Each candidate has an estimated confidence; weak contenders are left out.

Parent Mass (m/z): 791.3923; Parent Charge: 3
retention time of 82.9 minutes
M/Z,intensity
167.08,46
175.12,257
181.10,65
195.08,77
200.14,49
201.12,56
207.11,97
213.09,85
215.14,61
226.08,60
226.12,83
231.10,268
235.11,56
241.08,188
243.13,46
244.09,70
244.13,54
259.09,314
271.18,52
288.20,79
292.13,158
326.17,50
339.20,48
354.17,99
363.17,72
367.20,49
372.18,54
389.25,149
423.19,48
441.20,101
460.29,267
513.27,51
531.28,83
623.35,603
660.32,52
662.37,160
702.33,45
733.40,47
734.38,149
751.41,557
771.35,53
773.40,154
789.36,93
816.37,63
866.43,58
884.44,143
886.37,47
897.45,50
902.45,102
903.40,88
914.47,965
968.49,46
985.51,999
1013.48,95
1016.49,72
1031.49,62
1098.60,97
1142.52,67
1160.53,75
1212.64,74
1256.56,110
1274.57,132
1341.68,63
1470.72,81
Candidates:
#1 EELSSDKLEENIAYQYATIR, 0.99
Mods: none
Elemental formula: C103H162N26O38
Monoisotopic mass: 2371.1543 Da
Precursor mass error: +0.3 ppm
Backbone bonds with an ion: 15 of 19
Source protein: Glucose-6-phosphate isomerase (pgi, A0AA40JMI2)
Location: 233-252
Protein's organism: Staphylococcus aureus
Neutral mass: 2371.155 Da
Assignments: 175.12 (y1), 288.20 (y2), 389.25 (y3), 460.29 (y4), 623.35 (y5), 751.41 (y6), 914.47 (y7), 985.51 (y8), 1098.60 (y9), 1212.64 (y10), 1341.68 (y11), 1470.72 (y12), 259.09 (b2), 372.18 (b3), 789.36 (b7), 902.45 (b8), 1031.49 (b9), 1160.53 (b10), 1274.57 (b11), 271.18 (y2-NH3), 733.40 (y6-H2O), 734.38 (y6-NH3), 367.20 (y6-H2O++), 897.45 (y7-NH3), 968.49 (y8-NH3), 241.08 (b2-H2O), 354.17 (b3-H2O), 441.20 (b4-H2O), 771.35 (b7-H2O), 884.44 (b8-H2O), 1013.48 (b9-H2O), 1142.52 (b10-H2O), 1256.56 (b11-H2O), 231.10 (a2), 201.12 (int(LS)), 207.11 (int(AY-CO)), 215.14 (int(TI)), 226.08 (int(EN-H2O)), 235.11 (int(AY)), 243.13 (int(EL)), 244.09 (int(EN)), 244.13 (int(DK)), 292.13 (int(YQ)), 363.17 (int(AYQ))

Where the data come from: The sample comes from Staphylococcus aureus. Sample conditions: strain: SA191REV (sequence type 239); material: cells; medium: LB. Proteins were subjected to digestion with trypsin. These spectra were measured on Q Exactive HF.